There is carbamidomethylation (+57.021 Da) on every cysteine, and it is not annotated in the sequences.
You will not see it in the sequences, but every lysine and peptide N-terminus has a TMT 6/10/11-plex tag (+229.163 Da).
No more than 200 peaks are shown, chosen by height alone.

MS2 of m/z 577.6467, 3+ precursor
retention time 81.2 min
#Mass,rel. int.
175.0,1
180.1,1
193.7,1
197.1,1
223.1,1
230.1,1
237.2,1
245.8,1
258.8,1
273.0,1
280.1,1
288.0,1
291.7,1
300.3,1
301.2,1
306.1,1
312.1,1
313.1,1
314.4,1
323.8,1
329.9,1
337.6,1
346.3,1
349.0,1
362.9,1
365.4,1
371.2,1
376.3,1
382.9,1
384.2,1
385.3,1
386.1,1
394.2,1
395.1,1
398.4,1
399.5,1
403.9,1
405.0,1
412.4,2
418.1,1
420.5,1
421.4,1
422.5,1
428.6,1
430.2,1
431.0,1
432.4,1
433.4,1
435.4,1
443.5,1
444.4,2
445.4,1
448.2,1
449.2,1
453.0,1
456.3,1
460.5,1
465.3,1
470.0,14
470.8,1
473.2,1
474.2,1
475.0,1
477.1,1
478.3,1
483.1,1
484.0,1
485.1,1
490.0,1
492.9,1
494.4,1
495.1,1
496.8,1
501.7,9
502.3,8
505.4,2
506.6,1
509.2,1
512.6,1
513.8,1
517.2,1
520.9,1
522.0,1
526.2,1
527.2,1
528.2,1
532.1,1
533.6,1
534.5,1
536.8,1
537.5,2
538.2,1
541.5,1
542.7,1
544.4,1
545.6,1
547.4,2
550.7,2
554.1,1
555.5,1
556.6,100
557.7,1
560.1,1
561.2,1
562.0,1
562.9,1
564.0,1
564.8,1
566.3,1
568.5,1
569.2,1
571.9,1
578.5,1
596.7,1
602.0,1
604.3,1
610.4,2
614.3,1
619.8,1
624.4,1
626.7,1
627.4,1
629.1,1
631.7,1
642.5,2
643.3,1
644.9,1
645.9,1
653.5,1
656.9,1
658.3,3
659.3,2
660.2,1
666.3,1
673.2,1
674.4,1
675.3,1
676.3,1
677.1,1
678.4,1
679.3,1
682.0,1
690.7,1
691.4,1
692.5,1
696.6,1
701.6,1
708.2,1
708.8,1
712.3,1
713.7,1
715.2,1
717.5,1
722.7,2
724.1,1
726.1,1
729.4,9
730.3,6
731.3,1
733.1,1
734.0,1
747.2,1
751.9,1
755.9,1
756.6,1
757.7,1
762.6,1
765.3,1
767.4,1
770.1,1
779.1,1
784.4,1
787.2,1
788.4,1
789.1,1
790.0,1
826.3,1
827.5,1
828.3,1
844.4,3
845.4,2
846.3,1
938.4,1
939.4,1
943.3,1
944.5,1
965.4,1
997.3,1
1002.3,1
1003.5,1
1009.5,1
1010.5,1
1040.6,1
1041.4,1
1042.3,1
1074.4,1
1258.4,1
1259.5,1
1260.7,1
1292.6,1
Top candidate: RSAM[Oxidation]PVDAPLCLR, 99%
Molecular formula: C70[13C]4H128N21[15N]O21S2; Precursor error: +0.7 ppm; Cleavages seen: 4 of 12; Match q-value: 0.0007; Source protein: Fibromodulin (Fmod, P50608); Position in protein: 357-369; Taxon: Mus musculus
Assignments: y6 (729.4), b7 2+ (501.7), y7 (844.4), y5 (658.3), b11 2+ (722.7), b8 2+ (537.5), b6 2+ (444.4)

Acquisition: Organism of origin: Mus musculus. The study tests whether alternative complement pathway factor B (Cfb) is needed for sub-RPE deposit formation in Efemp1 R345W knock-in mice, a model with features of age-related macular degeneration. Eye proteomes from aged mice of different genotypes were compared by TMT11 multiplexed quantitative proteomics. All runs are fractions of one pooled labelled sample. Protein digestion was performed with trypsin. The fragmentation method was CID, and the measurements were made on Orbitrap Fusion Lumos. Fragment masses are of low resolution, good to about 0.5 m/z.